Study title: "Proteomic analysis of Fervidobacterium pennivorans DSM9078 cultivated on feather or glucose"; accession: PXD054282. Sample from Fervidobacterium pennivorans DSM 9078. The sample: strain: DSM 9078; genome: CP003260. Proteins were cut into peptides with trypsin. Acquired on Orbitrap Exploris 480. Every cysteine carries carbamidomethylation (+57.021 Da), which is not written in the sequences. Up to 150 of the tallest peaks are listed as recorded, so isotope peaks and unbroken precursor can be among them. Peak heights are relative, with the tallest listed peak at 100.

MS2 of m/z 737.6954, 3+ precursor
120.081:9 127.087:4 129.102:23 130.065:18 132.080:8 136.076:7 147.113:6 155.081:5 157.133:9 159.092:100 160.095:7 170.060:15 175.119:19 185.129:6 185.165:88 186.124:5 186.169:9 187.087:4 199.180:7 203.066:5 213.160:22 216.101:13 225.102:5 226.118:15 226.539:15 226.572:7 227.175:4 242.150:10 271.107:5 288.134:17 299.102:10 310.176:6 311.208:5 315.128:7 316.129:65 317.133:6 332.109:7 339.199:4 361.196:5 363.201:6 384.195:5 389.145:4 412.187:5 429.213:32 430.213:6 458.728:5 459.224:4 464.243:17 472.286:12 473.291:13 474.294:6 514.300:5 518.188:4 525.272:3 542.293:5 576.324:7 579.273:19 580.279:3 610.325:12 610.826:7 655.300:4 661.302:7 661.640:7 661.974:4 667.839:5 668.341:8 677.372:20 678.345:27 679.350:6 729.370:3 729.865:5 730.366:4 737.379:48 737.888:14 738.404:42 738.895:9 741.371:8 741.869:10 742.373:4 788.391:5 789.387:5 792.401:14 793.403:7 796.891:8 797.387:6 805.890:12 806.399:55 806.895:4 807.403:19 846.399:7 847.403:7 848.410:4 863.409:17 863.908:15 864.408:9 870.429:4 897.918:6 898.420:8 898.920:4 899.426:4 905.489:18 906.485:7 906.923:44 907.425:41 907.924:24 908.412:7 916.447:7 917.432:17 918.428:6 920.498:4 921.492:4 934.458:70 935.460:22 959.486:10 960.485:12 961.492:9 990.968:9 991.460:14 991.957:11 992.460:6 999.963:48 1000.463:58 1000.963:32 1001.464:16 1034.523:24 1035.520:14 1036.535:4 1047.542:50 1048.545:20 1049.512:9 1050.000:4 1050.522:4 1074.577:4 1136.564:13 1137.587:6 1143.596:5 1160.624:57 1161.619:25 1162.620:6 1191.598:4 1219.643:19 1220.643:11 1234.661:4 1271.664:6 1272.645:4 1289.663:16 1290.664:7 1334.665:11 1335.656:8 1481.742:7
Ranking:
1) LVWSDEFDGKELDTSKWR (confidence 0.99)
Formula: C100H147N25O32
Error: -0.0 ppm
Cleavages seen: 14 of 17
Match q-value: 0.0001
Protein match: Beta-glucanase/beta-glucan synthetase (Ferpe_0438, H9UAN5)
Position in protein: 46-63
Organism: Fervidobacterium pennivorans
Matched peaks:
imm(F): 120.081
imm(W): 159.092
imm(W) isotope: 160.095
y1: 175.119
a2: 185.165
a2 isotope: 186.169
b2: 213.160
internal SDE: 332.109
y2: 361.196
internal WSD: 389.145
internal WSDE: 518.188
y4: 576.324
y10^2+: 610.325
y10^2+ isotope: 610.826
y11^2+: 667.839
y5: 677.372
y12^2+: 741.371
y12^2+ isotope: 741.869
y12^2+ 2nd isotope: 742.373
y6: 792.401
y6 isotope: 793.403
y13-18^2+: 796.891
y13-18^2+ isotope: 797.387
y13^2+: 805.890
y14^2+: 863.409
y14^2+ isotope: 863.908
y14^2+ 2nd isotope: 864.408
y15-18^2+: 897.918
y15-18^2+ isotope: 898.420
y15-18^2+ 2nd isotope: 898.920
y15-18^2+ 3rd isotope: 899.426
y7: 905.489
y7 isotope: 906.485
y15^2+: 906.923
y15^2+ isotope: 907.425
y15^2+ 2nd isotope: 907.924
b16-17^2+: 917.432
y16-18^2+: 990.968
y16-17^2+: 991.460
y16-17^2+ isotope: 991.957
y16-17^2+ 2nd isotope: 992.460
y16^2+: 999.963
y16^2+ isotope: 1000.463
y16^2+ 2nd isotope: 1000.963
y16^2+ 3rd isotope: 1001.464
y8: 1034.523
y8 isotope: 1035.520
y10: 1219.643
y10 isotope: 1220.643
y11: 1334.665
y12: 1481.742
Probably co-isolated: WELLQQVDTSTR, charge 2, m/z 738.38; its peaks: b2 316.129, y3 363.201, b3 429.213, y4 464.243, b4 542.293, y5 579.273, y6 678.345, y7 806.399, y8 934.458, y9 1047.542, y10 1160.624, y11 1289.663